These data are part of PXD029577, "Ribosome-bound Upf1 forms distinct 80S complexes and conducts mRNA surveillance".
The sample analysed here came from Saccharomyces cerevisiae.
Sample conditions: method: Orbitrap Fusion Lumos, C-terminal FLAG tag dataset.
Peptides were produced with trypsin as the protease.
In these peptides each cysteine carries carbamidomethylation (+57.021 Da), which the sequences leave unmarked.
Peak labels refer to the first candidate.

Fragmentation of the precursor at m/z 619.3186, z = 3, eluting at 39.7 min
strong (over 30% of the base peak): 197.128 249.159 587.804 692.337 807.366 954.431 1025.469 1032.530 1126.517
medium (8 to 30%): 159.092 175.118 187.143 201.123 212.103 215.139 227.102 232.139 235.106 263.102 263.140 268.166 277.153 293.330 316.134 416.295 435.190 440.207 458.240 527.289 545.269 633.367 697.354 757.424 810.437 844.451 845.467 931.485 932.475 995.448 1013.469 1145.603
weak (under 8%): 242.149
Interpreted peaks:
- 175.118: y1 +R
- 416.295: y3 +IK
- 757.424: y6 +PED
- 844.451: y7 +S
- 931.485: y8 +S
- 1032.530: y9 +T
- 1145.603: y10 +I
- 277.153: b2 +YL
- 249.159: a2
Shortlist:
  YLFDTAITSSPEDIKR: almost certain, 99%
Modifications: none | Formula: C83H130N20O28 | Theoretical neutral mass: 1854.9363 Da | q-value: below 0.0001 | Source protein: Phosphatidylinositol 4-kinase STT4 (STT4, P37297) | Taxon: Saccharomyces cerevisiae | Neutral mass: 1854.934 Da | Residues the ladder does not order: Y1-L2, F3-A6, P11-D13, I14-K15
Further peaks fit a co-eluting peptide: ITAFDFSPEGR (2+, m/z 620.30): b2 215.139, y2 232.139, y5 545.269, y6 692.337, y7 807.366, y8 954.431, y9 1025.469, y10 1126.517